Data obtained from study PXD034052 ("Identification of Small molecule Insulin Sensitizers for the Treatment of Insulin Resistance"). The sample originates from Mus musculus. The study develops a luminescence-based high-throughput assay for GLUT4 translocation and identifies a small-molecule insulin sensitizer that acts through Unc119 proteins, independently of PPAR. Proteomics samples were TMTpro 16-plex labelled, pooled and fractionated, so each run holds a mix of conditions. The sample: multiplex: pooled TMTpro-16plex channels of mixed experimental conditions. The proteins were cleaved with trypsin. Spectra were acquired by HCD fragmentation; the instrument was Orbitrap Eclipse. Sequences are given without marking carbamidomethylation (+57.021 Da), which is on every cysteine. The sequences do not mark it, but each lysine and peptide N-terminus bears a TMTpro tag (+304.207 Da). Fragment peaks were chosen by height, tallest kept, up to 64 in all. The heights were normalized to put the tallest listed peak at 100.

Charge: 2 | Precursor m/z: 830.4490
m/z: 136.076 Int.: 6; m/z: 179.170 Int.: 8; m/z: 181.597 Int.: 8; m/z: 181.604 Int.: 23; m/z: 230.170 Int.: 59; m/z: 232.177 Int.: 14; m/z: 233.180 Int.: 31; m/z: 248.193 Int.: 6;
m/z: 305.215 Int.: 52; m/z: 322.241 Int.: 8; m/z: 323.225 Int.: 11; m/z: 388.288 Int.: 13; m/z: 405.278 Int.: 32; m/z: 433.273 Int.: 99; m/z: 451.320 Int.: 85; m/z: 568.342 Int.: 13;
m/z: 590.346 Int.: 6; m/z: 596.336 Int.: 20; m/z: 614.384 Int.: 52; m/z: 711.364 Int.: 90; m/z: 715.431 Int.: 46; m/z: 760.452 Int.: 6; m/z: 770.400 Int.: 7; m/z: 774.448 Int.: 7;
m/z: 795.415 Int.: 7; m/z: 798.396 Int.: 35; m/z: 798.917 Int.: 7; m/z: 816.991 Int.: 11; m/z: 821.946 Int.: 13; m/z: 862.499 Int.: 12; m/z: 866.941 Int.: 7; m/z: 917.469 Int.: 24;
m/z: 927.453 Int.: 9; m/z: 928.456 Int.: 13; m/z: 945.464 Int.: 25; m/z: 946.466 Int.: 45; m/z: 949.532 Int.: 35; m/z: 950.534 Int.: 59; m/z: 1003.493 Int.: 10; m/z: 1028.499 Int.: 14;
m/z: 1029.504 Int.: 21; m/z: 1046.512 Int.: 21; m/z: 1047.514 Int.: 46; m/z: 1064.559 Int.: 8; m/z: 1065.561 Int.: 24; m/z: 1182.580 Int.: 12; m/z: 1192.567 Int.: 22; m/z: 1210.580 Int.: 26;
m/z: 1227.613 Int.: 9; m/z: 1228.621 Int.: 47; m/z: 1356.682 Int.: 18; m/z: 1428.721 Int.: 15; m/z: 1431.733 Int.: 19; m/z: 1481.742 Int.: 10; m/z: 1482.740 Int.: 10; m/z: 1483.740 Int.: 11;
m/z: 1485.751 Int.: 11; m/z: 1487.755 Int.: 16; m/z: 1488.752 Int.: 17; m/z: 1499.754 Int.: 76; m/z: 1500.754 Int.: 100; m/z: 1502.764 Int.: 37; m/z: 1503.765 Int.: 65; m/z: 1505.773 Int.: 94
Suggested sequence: QYDSFTYK (99%)
Calculated mass: 1658.8801 Da
Precursor mass error: +2.0 ppm
Protein match: Transmembrane emp24 domain-containing protein 3 (Tmed3, Q78IS1)
Protein positions: 88-95
Observed mass: 1658.883 Da
Residues the ladder does not order: none
Ions assigned:
mz,ion
136.076,Imm-Y
305.215,intact tag
405.278,a1
433.273,b1
451.320,y1
568.342,a2
596.336,b2
614.384,y2
711.364,b3
715.431,y3
770.400,a4
798.396,b4
862.499,y4
917.469,a5
927.453,b5-H2O
945.464,b5
949.532,y5
1028.499,b6-H2O
1046.512,b6
1064.559,y6
1227.613,y7